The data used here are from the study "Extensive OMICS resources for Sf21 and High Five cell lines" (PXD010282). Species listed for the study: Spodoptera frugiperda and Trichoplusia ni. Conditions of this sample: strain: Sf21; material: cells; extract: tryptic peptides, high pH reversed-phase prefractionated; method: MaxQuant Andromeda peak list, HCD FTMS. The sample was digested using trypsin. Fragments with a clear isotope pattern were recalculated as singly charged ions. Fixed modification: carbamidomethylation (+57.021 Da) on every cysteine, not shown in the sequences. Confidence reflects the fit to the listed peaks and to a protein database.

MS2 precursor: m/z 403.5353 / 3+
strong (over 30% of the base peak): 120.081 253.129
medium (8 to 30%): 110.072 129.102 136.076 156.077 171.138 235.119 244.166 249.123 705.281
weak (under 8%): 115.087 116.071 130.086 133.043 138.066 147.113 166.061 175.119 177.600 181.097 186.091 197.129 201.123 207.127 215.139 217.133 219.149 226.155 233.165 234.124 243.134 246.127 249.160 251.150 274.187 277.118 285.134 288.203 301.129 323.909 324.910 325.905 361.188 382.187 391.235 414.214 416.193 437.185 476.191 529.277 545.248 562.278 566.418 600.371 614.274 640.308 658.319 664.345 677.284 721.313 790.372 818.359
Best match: PFHYCLFPK
Conf.: probable, 85%
Runners-up: something else (unlikely, 15%)
Mods: only the fixed ones | Chemical formula: C60H81N13O12S | Calculated monoisotopic mass: 1207.5848 Da | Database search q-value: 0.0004
Peaks accounted for: [(110.072, "imm H"), (120.081, "imm F"), (129.102, "y1-18"), (130.086, "y1-17"), (133.043, "imm C(cam)"), (136.076, "imm Y"), (147.113, "y1"), (217.133, "a2"), (226.155, "y2-18"), (244.166, "y2"), (285.134, "FH internal"), (301.129, "HY internal"), (382.187, "b3"), (391.235, "y3"), (414.214, "y6(2+)"), (437.185, "YCL internal"), (545.248, "b4"), (664.345, "y5"), (677.284, "a5"), (705.281, "b5"), (790.372, "a6"), (818.359, "b6")]